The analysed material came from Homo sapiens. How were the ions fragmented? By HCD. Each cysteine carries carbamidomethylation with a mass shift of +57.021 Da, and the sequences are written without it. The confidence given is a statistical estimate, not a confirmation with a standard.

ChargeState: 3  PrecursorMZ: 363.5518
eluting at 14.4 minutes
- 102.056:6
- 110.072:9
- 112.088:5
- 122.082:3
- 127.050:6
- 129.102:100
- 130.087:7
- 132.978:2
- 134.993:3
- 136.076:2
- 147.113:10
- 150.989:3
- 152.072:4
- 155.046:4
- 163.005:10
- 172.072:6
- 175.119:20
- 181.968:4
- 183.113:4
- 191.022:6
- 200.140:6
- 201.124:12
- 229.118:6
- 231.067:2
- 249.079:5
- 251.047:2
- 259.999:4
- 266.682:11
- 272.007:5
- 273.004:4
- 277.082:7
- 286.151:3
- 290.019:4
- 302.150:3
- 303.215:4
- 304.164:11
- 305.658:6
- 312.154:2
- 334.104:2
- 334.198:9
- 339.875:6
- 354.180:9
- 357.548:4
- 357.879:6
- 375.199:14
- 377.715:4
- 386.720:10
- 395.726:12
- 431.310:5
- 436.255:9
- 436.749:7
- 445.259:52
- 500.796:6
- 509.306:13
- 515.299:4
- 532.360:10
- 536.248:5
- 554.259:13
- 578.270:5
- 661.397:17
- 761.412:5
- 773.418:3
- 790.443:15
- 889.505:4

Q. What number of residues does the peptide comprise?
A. It contains 9 residues.

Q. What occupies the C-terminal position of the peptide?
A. Lysine, K.

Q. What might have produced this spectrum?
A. AKVEETKRK
ID confidence: 99%

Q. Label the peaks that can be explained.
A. immonium E (102.056); immonium R-17 (112.088); y1-18 (129.102); y1-17 (130.087); y1 (147.113); b2-17 (183.113); b2 (200.140); y4^2 (266.682); y2 (303.215); y8^3 (339.875); precursor-18^3 (357.548); precursor-17^3 (357.879); y6-18^2 (386.720); y6^2 (395.726); y3 (431.310); y7-18^2 (436.255); y7-17^2 (436.749); y7^2 (445.259); y8-17^2 (500.796); y8^2 (509.306); y4 (532.360); y5 (661.397); y6-17 (773.418); y6 (790.443); y7 (889.505)